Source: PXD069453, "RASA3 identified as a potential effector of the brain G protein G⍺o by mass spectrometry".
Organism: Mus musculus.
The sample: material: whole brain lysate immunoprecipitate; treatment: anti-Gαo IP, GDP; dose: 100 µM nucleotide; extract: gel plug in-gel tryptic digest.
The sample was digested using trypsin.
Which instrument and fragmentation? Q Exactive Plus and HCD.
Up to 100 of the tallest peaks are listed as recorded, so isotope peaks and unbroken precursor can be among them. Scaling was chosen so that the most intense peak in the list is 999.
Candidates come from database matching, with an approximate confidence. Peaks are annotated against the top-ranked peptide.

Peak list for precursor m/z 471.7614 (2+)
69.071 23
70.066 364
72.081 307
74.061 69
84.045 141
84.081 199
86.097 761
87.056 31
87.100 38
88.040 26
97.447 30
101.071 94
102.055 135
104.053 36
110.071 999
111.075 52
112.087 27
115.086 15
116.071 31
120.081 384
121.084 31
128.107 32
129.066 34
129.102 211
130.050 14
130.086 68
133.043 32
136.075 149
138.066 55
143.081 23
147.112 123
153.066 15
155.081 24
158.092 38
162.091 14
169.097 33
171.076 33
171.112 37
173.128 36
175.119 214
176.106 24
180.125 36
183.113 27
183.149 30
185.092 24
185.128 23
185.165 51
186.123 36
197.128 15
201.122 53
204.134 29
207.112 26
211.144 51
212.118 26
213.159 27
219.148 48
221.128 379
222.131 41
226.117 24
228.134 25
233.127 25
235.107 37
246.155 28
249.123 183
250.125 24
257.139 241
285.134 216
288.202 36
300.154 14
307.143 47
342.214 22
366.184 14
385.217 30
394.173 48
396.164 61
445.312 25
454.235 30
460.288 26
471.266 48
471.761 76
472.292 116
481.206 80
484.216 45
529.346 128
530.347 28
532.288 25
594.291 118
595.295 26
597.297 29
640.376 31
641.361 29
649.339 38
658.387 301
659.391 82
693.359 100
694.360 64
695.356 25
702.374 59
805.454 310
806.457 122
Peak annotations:
  175.119 y1 +R
  246.155 y2 +A
  529.346 y5 +GLI
  658.387 y6 +E
  805.454 y7 +F
  285.134 b2 +HF
  158.092 y1-NH3
  342.214 y3-NH3
  640.376 y6-H2O
  641.361 y6-NH3
  396.164 b3-H2O
  257.139 a2
  471.761 p++
  171.112 GL internal
  185.128 IA internal
  300.154 EGL internal
  84.045 imm E-H2O
  86.097 imm L/I
  102.055 imm E
  110.071 imm H
  112.087 imm R-NH3
  120.081 imm F
  87.100 imm L/I isotope
  111.075 imm H isotope
  121.084 imm F isotope
  530.347 y5 isotope
  659.391 y6 isotope
  806.457 y7 isotope
Sequence: HFEGLIAR [near certain, 98%]
PTMs: none
Bond coverage: 5 of 7
Species: Mus musculus
Measured neutral mass: 941.508 Da
Order taken from the database: G4-I6